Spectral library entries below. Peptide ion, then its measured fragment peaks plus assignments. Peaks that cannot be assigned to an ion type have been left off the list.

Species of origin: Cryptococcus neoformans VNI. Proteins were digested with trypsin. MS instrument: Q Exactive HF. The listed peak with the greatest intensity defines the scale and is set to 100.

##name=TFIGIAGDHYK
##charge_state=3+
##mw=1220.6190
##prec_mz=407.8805
74.061 <12> (y1++); 84.081 <4> (imm(K-NH3))
86.097 <100> (imm(L/I)); 110.072 <3> (imm(H))
120.081 <18> (imm(F)); 129.102 <8> (y1-H2O)
130.086 <2> (y1-NH3); 143.118 <17> (int IG-CO)
147.113 <6> (y1); 171.113 <11> (int IG)
221.129 <59> (a2); 249.123 <15> (b2)
284.197 <3> (int IGI); 310.176 <2> (y2)
345.664 <2> (y6++); 430.716 <4> (y8++)
447.235 <3> (y3); 487.258 <3> (y9++)
619.283 <7> (y5); 690.320 <12> (y6)
860.425 <3> (y8)
Assignment confidence: confident, 99%

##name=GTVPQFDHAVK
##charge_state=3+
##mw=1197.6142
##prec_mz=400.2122
70.066 <41> (imm(P)); 72.082 <100> (imm(V))
74.061 <5> (y1++); 84.082 <4> (imm(K-NH3))
129.103 <9> (y1-H2O); 130.087 <6> (y1-NH3)
131.082 <15> (a2); 141.066 <8> (b2-H2O)
147.113 <14> (y1); 159.077 <16> (b2)
169.134 <2> (int VP-CO); 197.129 <2> (int VP)
198.124 <5> (int PQ-CO); 226.119 <17> (int PQ)
240.135 <21> (b3-H2O); 246.182 <4> (y2)
314.500 <9> (y8+++); 317.219 <2> (y3)
394.209 <3> (parent-H2O+++); 413.714 <2> (y7-H2O++)
414.207 <4> (y7-NH3++); 454.278 <4> (y4)
462.241 <3> (y8-H2O++); 471.246 <49> (y8++)
488.215 <2> (int PQFD); 520.781 <4> (y9++)
569.305 <2> (y5); 716.373 <6> (y6)
Assignment confidence: confident, 99%

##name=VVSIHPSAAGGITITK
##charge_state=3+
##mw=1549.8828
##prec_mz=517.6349
70.066 <8> (imm(P)); 72.081 <100> (imm(V))
84.081 <3> (imm(K-NH3)); 86.097 <28> (imm(L/I))
110.071 <14> (imm(H)); 129.102 <10> (y1-H2O)
143.118 <32> (int GI-CO); 147.113 <6> (y1)
171.113 <2> (int GI); 171.149 <77> (a2)
173.128 <3> (int SI-CO); 187.107 <3> (int VS)
199.144 <26> (b2); 201.123 <2> (int SI)
248.160 <6> (y2); 299.171 <6> (int AGGI)
320.171 <7> (int SIH-H2O); 338.182 <25> (int SIH)
437.250 <4> (int VSIH); 462.291 <2> (y4)
508.291 <2> (y11++); 508.792 <2> (y11++ M+1)
567.815 <3> (y12-H2O++); 576.821 <7> (y12++)
676.879 <21> (y14++); 689.418 <2> (y7)
726.414 <6> (y15++)
Assignment confidence: confident, 99%

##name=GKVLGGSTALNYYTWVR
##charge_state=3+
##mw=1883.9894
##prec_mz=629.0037
72.081 <17> (imm(V)); 86.097 <100> (imm(L/I))
87.056 <11> (imm(N)); 136.076 <51> (imm(Y))
173.092 <5> (int TA); 175.119 <20> (y1)
186.124 <13> (b2); 228.134 <11> (int LN)
250.118 <7> (int NY-CO); 274.187 <8> (y2)
278.113 <6> (int NY); 398.277 <6> (b4)
460.266 <17> (y3); 561.314 <43> (y4)
724.377 <28> (y5); 771.435 <12> (b9)
Assignment confidence: confident, 99%